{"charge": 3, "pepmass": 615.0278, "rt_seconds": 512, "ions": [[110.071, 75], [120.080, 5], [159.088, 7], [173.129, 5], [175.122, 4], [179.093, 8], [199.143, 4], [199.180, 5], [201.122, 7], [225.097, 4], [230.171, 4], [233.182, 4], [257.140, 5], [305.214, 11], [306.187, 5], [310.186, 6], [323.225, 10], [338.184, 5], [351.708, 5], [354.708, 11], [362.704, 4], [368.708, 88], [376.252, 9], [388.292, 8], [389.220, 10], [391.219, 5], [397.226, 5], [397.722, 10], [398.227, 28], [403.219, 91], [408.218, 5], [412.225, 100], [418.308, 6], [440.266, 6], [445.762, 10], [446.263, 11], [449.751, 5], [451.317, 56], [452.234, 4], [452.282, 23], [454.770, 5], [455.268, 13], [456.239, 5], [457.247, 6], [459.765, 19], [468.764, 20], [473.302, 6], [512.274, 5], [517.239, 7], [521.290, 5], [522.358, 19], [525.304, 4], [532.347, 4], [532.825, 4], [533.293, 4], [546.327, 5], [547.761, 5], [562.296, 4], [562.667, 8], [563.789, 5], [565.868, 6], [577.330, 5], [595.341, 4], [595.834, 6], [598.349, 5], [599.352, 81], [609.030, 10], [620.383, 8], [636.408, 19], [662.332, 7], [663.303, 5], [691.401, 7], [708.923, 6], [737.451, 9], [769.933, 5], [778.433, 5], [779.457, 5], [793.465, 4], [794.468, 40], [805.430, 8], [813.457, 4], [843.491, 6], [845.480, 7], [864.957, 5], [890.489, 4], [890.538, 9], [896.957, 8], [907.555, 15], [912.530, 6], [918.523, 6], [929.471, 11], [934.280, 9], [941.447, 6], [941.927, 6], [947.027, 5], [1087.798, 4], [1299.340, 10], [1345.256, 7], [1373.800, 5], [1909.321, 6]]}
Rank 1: [TMTpro]-FFHSLLGTNAK[TMTpro]
Conf.: 0.99
Modifications: a TMTpro tag on the N-terminus and a TMTpro tag on K11
Molecular formula: C74[13C]14H137N17[15N]4O21
Theoretical neutral mass: 1842.0649 Da
Error: -1.8 ppm
Backbone bonds with an ion: 10 of 10
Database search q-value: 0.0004
Order taken from the database: none
Peak assignments: 451.317 y1; 522.358 y2; 636.408 y3; 737.451 y4; 794.468 y5; 907.555 y6; 452.282 b1; 599.352 b2; 368.708 b3^2+; 412.225 b4^2+; 468.764 b5^2+; 525.304 b6^2+; 310.186 y3-NH3^2+; 389.220 y5-NH3^2+; 890.538 y6-NH3; 445.762 y6-NH3^2+; 1373.800 y10-H2O; 805.430 b4-H2O; 403.219 b4-H2O^2+; 918.523 b5-H2O; 459.765 b5-H2O^2+; 595.341 b8-H2O^2+; 609.030 prec-H2O^3+; 173.129 SL-CO internal; 201.122 SL internal; 225.097 HS internal; 338.184 HSL internal; 110.071 immonium H; 120.080 immonium F; 305.214 whole tag; 446.263 y6-NH3^2+ isotope

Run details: The biological source of the sample is Homo sapiens. Sample conditions: run type: fraction series; material: spinal cord tissue; extract: high-pH reversed-phase peptide fraction; fraction: 57. The sample was digested using trypsin. Acquisition: HCD on Orbitrap Astral.